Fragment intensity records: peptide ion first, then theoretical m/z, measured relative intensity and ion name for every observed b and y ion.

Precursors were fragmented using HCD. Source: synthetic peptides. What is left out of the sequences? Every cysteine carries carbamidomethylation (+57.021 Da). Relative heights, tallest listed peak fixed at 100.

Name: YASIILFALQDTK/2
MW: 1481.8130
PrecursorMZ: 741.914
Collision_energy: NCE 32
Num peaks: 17
147.113 6 y1
235.108 65 b2
248.160 24 y2
322.140 59 b3
363.187 23 y3
435.224 21 b4
491.246 33 y4
548.308 9 b5
604.330 41 y5
661.392 2 b6
675.367 55 y6
822.436 97 y7
935.520 100 y8
1048.604 76 y9
1161.688 12 y10
1248.720 28 y11
1319.757 5 y12

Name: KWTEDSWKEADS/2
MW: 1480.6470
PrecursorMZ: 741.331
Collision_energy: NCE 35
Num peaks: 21
106.050 14 y1
221.077 48 y2
315.182 100 b2
416.229 14 b3
421.157 10 y4
531.256 33 b8(2+)
545.272 10 b4
549.251 90 y5
595.777 24 b9(2+)
631.296 19 b10(2+)
660.299 29 b5
688.810 24 b11(2+)
735.331 19 y6
747.331 24 b6
822.363 19 y7
933.410 52 b7
937.390 10 y8
1061.505 14 b8
1066.432 10 y9
1167.480 29 y10
1353.559 10 y11

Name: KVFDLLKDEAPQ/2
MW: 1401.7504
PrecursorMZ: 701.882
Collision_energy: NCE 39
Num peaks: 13
147.076 34 y1
228.171 4 b2
244.129 100 y2
315.166 5 y3
375.239 3 b3
444.209 8 y4
490.266 5 b4
603.350 4 b5
687.331 3 y6
716.434 4 b6
959.556 1 b8
1088.599 1 b9
1159.636 2 b10

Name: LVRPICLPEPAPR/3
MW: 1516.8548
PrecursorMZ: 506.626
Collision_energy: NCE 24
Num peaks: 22
213.160 3 b2
220.634 10 y4(2+)
272.172 2 y2
290.202 1 b5(2+)
333.682 58 y6(2+)
343.209 1 y3
369.261 3 b3
370.218 43 b6(2+)
390.224 5 y7(2+)
426.760 26 b7(2+)
440.262 84 y4
475.286 8 b8(2+)
539.807 4 b9(2+)
569.304 9 y5
579.398 9 b5
653.358 5 y11(2+)
666.357 100 y6
702.893 2 y12(2+)
739.428 38 b6
779.441 4 y7
852.512 47 b7
1078.608 3 b9

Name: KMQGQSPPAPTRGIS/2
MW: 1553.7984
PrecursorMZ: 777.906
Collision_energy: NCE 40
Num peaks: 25
260.143 8 b2
388.201 9 b3
399.727 5 y8(2+)
432.257 4 y4
445.223 3 b4
448.253 12 y9(2+)
463.232 3 b9(2+)
533.304 1 y5
573.281 4 b5
584.309 1 y12(2+)
630.357 29 y6
660.313 9 b6
668.843 1 b13(2+)
701.394 8 y7
725.385 1 b14(2+)
757.366 2 b7
798.447 34 y8
895.500 100 y9
925.456 3 b9
982.532 42 y10
1110.590 8 y11
1167.612 30 y12
1279.658 1 b12
1295.670 13 y13
1426.711 5 y14

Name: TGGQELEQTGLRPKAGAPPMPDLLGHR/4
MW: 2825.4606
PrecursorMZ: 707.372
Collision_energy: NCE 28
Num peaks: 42
159.076 17 b2
175.119 15 y1
216.098 7 b3
312.178 2 y2
344.156 13 b4
369.199 22 y3
404.227 60 y7(2+)
473.199 12 b5
482.283 18 y4
518.274 3 y9(2+)
566.800 48 y10(2+)
586.283 7 b6
595.367 25 y5
597.983 13 b18(3+)
630.334 13 b19(3+)
635.823 3 b12(2+)
674.014 5 b20(3+)
706.365 5 b21(3+)
710.394 18 y6
715.326 3 b7
747.736 7 y21(3+)
748.397 8 b14(2+)
783.915 3 b15(2+)
785.430 10 y22(3+)
807.447 100 y7
828.444 8 y23(3+)
843.384 2 b8
847.945 7 b17(2+)
890.138 3 y25(3+)
896.471 5 b18(2+)
909.145 2 y26(3+)
938.488 8 y8
942.025 3 y18(2+)
944.997 2 b19(2+)
992.549 2 y19(2+)
1010.518 15 b20(2+)
1035.540 17 y9
1116.557 5 b22(2+)
1121.100 2 y21(2+)
1132.593 5 y10
1177.642 3 y22(2+)
1270.639 3 b12